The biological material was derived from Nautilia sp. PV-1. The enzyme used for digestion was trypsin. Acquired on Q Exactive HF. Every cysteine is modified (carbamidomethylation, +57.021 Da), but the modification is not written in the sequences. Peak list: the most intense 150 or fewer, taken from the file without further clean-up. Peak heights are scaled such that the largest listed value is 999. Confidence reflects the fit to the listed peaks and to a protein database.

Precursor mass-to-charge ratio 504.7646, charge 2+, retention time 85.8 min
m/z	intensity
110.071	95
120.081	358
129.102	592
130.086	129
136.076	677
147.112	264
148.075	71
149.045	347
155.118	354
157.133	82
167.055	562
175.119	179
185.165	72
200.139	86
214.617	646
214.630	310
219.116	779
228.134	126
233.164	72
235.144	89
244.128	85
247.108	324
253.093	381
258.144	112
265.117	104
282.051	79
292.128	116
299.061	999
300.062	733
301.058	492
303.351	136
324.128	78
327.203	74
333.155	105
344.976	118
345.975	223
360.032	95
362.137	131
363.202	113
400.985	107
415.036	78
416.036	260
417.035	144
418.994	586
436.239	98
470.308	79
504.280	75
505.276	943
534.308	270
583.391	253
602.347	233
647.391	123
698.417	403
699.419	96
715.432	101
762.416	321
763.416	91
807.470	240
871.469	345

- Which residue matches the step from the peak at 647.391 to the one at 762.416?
  The peaks are 115.025 apart, matching aspartate (D) with residue mass 115.027.

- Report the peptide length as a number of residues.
  It has 8 residues.

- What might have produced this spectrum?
  1) M(ox)VDLVM(ox)IR (0.98)

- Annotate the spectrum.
  175.119 y1; 219.116 a2; 247.108 b2; 362.137 b3; 470.308 y4-CH4SO; 534.308 y4; 583.391 y5-CH4SO; 647.391 y5; 698.417 y6-CH4SO; 699.419 y6-CH4SO+i; 762.416 y6; 763.416 y6+i